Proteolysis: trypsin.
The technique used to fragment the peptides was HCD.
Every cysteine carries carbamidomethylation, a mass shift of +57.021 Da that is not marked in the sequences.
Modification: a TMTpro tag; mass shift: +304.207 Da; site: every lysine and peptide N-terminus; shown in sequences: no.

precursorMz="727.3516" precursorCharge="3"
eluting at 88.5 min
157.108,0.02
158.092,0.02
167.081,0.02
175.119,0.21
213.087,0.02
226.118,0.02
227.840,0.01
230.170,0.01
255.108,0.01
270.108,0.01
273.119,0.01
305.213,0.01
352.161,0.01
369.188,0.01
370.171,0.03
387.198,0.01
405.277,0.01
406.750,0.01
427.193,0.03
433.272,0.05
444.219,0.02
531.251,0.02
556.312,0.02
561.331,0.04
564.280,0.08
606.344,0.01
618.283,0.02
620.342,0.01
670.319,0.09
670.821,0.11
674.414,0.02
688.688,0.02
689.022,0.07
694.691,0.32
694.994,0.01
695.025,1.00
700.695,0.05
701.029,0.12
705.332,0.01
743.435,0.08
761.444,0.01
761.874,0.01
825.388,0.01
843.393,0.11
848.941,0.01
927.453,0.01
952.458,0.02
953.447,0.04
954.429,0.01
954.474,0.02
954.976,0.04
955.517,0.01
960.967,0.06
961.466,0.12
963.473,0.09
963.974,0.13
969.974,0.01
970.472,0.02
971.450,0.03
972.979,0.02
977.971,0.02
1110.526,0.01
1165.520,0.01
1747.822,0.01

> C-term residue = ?
R, that is, arginine.

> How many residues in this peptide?
Residues: 16.

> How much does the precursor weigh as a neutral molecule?
2179.033 Da, which is the difference m/z − 1.00728 multiplied by 3.

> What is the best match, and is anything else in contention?
QQLS[+79.9663]PDRQPQSSGPDR - almost certain

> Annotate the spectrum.
y1-H2O	157.11
y1-NH3	158.09
y1	175.12
GPD internal	270.11
y2-NH3	273.12
cleaved tag	305.21
y3-H2O	369.19
y3-NH3	370.17
y3	387.20
a1	405.28
y4-NH3	427.19
b1	433.27
y4	444.22
y5	531.25
b7-H3PO4^2	556.31
b2	561.33
y10^2	564.28
y6	618.28
b8-H3PO4^2	620.34
y12^2	670.32
y12^2 13C	670.82
b3	674.41
precursor-H3PO4^3	694.69
b4-H3PO4	743.44
y8	843.39
y9-H2O	953.45
y9-NH3	954.43
b15-H3PO4^2	954.47
b6-H3PO4	955.52
y9	971.45
y10-NH3	1110.53

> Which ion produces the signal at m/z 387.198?
The signal at m/z 387.198 is annotated y3: the last 3 residues (PDR), charge 1+.